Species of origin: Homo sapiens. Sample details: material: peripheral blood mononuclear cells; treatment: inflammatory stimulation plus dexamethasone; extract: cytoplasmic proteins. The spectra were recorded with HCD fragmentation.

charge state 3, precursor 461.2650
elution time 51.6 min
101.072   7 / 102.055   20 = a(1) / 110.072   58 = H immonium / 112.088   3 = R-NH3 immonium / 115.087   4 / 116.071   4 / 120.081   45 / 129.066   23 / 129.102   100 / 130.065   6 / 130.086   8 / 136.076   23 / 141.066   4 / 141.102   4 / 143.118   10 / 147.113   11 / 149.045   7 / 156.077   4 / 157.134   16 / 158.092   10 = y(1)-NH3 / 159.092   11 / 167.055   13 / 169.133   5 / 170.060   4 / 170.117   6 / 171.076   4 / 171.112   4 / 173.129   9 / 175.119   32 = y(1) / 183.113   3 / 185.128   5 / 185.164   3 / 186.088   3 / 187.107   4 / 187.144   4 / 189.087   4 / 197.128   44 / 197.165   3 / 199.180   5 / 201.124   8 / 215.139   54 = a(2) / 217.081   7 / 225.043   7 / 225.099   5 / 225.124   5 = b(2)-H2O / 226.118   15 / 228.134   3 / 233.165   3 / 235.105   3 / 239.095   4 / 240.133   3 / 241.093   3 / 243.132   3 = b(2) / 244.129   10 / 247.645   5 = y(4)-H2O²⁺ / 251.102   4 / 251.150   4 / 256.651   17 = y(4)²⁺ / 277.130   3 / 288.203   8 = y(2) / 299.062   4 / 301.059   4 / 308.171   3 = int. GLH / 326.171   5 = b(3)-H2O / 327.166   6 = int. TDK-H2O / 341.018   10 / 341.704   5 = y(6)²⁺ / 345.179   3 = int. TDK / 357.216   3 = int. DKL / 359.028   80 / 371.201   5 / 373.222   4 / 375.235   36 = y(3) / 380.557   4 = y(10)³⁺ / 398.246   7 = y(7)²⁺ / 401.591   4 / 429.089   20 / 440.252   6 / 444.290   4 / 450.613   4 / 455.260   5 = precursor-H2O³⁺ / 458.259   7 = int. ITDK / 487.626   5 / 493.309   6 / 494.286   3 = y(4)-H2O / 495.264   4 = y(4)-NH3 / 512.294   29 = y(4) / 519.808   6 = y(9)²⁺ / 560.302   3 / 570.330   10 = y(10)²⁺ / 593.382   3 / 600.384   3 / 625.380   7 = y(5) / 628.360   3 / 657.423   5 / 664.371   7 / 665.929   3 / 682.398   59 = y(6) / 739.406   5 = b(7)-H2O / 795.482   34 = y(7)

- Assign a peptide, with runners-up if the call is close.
  EITDKLGLHSLR
Conf.: almost certain, 99%